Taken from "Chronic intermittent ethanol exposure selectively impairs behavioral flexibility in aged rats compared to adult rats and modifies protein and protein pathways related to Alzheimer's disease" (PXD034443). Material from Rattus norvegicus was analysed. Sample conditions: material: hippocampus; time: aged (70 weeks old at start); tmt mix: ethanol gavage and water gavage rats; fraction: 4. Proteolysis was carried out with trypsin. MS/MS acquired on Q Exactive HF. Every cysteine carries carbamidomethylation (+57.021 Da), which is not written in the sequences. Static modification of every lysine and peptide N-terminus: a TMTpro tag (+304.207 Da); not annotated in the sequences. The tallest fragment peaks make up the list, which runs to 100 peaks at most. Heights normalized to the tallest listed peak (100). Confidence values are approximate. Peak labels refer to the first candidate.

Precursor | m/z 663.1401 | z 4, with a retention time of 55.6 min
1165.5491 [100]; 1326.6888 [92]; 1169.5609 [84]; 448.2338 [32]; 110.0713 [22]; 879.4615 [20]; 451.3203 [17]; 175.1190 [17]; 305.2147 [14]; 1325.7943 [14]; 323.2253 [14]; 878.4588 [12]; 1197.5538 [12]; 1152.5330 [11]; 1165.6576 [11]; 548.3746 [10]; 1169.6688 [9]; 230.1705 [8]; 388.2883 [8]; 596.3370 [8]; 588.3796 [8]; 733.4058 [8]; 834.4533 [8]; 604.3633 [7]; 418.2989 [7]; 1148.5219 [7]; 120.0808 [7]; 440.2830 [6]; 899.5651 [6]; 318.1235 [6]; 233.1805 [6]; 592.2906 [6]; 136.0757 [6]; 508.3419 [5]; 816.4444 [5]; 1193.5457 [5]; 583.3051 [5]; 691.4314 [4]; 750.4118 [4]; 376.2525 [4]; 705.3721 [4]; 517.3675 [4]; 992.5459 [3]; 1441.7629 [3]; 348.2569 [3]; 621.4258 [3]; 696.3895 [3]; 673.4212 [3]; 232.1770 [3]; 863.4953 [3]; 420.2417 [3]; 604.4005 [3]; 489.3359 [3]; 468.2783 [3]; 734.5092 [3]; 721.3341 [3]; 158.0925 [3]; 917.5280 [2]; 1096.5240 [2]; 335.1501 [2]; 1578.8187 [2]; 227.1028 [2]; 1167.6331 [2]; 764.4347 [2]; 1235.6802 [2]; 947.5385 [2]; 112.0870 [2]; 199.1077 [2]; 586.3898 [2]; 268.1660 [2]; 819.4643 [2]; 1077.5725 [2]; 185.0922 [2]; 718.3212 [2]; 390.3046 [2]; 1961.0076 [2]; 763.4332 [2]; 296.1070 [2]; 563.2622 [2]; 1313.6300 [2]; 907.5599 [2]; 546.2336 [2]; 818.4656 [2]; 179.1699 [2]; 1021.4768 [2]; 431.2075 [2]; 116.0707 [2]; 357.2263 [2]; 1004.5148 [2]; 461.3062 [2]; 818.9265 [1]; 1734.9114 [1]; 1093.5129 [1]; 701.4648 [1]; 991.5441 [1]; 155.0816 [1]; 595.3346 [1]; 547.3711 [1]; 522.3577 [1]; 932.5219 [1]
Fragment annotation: imm. H (110.07); tag ion (305.21); a1+ (348.26); b1+ (376.25); y1+ (451.32); b2+ (489.34); y2+ (588.38); b3+ (604.36); y3+ (701.46); b4+ (733.41); b5-H2O+ (816.44); b5+ (834.45); y5+ (899.57); b6+ (947.54)
Leading candidate: ALDETLENQKPTLHK (fairly high)
Formula: C99[13C]21H200N24[15N]6O35; Monoisotopic mass: 2648.5319 Da; Precursor error: -0.2 ppm; Explained intensity: 14%; Backbone bonds with an ion: 10 of 14; Organism: Rattus norvegicus; Neutral mass: 2648.531 Da; Stretches of unproven order: E7-K10, P11-T12